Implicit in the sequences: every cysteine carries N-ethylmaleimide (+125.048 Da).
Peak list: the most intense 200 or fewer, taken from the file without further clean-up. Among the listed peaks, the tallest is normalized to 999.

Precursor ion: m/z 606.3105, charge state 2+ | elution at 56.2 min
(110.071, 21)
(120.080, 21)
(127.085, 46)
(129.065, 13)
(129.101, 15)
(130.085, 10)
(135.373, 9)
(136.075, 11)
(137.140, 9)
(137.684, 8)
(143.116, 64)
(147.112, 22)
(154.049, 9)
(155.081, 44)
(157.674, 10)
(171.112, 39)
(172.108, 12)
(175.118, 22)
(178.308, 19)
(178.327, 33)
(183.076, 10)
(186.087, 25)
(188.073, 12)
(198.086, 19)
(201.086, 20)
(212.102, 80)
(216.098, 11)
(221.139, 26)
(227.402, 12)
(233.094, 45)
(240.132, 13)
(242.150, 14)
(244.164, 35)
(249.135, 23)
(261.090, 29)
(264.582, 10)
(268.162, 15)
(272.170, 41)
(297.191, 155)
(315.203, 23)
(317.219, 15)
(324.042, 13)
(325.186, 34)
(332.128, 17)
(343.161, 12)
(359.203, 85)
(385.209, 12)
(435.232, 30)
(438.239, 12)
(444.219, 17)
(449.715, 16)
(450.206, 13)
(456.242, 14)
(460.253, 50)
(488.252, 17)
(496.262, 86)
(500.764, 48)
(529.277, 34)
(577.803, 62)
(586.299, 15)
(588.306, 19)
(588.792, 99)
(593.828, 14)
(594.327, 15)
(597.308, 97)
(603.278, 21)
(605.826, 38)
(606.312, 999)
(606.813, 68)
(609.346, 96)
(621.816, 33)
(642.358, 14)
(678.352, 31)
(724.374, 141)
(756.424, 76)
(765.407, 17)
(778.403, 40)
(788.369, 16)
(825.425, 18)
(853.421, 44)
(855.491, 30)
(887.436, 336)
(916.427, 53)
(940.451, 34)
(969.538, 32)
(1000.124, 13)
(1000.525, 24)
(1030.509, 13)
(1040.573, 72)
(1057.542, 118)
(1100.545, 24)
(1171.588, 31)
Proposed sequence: GPGLYDIHSPR [99%]
Molecular formula: C54H82N16O16; Monoisotopic mass: 1210.6095 Da; Error: -2.5 ppm; Bonds covered: 10 of 10; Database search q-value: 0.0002; Observed mass: 1210.606 Da; Peptide ends: one end was not made by the enzyme
Peak annotations:
y1: 175.12
y2: 272.17
y3: 359.20
y4: 496.26
y5: 609.35
y6: 724.37
y7: 887.44
y7 2+: 444.22
y8: 1000.53
y8 2+: 500.76
y9: 1057.54
y9 2+: 529.28
y10 2+: 577.80
b2: 155.08
b3: 212.10
b4: 325.19
b5: 488.25
b6: 603.28
b8: 853.42
b9: 940.45
a2: 127.09
a4: 297.19
a5: 460.25
a8: 825.43
parent-H2O 2+: 597.31
parent 2+: 606.31
GL-CO internal: 143.12
GL internal: 171.11
IHSP internal: 435.23
immonium H: 110.07
immonium Y: 136.08
parent 2+ M+1: 606.81

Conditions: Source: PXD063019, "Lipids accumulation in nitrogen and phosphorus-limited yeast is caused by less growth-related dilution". Species listed for the study: Yarrowia lipolytica and Rhodotorula toruloides. Experimental condition: strain: IFO0880; material: cells; method: label-free data-dependent acquisition, Orbitrap Fusion Lumos. Protease used: trypsin. Fragmentation | HCD.